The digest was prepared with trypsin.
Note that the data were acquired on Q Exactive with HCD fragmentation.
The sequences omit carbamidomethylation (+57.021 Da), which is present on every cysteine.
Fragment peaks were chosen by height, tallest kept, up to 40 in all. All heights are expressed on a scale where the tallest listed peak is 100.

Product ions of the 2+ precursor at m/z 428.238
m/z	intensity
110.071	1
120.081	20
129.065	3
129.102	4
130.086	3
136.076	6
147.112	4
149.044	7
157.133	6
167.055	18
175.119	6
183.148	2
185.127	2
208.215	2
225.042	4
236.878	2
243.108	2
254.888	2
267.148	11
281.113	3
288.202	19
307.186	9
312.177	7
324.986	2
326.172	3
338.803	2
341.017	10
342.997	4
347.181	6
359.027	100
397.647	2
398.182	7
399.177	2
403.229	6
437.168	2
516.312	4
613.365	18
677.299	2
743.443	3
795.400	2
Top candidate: AGNPLDLR (50%); alternatively AGNPIDLR (50%)
Leucine and isoleucine cannot be told apart here.
Peak identities under the best match: {"175.12": "y1", "288.20": "y2", "403.23": "y3", "516.31": "y4", "613.37": "y5", "307.19": "y5++", "129.07": "b2", "243.11": "b3", "326.17": "int PLD"}